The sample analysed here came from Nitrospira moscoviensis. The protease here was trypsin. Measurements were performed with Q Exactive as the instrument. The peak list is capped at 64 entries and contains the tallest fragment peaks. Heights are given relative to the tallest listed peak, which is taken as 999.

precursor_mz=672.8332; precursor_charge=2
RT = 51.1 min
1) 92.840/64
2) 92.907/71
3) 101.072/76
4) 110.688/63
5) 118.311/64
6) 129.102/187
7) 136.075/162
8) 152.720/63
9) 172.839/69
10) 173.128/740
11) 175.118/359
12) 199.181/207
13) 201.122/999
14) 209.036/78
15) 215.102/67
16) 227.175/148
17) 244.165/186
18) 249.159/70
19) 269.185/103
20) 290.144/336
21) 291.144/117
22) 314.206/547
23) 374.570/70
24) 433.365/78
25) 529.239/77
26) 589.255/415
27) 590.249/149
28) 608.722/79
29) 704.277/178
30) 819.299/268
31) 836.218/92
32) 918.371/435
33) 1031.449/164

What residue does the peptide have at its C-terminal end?
R (arginine).

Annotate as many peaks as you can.
175.118,y1 +R
290.144,y2 +D
589.255,y5 +SPD
704.277,y6 +D
819.299,y7 +D
918.371,y8 +V
1031.449,y9 +I
201.122,b2 +SI
314.206,b3 +L
173.128,a2
199.181,int IL-CO
215.102,int VD
227.175,int IL

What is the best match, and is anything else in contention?
#1 SILIVDDSPDDR	0.99

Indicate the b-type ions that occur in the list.
b2 and b3.

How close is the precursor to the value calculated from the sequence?
The expected m/z is 672.8357, making the error -3.7 ppm.

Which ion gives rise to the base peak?
The annotation at m/z 201.122 is b2, which stands for the first 2 residues (SI), charge 1+.